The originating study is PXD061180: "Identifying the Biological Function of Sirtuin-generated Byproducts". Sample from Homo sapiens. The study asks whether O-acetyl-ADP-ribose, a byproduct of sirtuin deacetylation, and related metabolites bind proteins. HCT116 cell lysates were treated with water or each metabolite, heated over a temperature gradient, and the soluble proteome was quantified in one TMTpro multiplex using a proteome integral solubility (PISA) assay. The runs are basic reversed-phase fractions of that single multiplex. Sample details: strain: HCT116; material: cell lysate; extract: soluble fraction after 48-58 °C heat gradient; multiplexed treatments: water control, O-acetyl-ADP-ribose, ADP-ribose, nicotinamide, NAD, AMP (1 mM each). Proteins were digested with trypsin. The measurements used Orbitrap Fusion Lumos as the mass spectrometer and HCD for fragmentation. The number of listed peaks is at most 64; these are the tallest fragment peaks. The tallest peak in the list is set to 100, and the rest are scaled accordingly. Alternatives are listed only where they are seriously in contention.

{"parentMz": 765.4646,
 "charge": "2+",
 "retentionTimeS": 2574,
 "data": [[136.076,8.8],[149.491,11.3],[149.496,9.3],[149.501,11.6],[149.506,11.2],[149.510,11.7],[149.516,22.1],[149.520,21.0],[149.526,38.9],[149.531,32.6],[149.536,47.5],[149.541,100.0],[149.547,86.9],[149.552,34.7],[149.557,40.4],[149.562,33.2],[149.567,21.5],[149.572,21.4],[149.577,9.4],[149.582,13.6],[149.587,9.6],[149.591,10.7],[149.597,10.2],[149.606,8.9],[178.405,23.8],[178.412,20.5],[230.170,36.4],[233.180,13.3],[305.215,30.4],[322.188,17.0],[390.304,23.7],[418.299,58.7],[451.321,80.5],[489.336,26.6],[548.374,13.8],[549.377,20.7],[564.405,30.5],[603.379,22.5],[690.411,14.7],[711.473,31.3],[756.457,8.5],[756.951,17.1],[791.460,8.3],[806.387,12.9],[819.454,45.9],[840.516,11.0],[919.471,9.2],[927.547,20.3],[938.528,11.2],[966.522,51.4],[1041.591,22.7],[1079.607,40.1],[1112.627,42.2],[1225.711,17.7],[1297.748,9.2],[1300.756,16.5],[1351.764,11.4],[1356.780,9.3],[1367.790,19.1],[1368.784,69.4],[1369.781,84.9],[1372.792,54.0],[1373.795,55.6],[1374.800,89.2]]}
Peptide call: [TMTpro]-LANSEFLK[TMTpro], probability 99%
Calculated monoisotopic mass: 1528.9110 Da | Intensity explained: 33% | Cleavages seen: 7 of 7 | Taxon: Homo sapiens | Neutral mass: 1528.915 Da
Assigned peaks: 451.321 y1, 564.405 y2, 711.473 y3, 840.516 y4, 927.547 y5, 1041.591 y6, 1112.627 y7, 418.299 b1, 489.336 b2, 603.379 b3, 690.411 b4, 819.454 b5, 966.522 b6, 1079.607 b7, 390.304 a1, 791.460 a5, 938.528 a6, 756.457 prec-H2O^2, 756.951 prec-NH3^2, 305.215 tag ion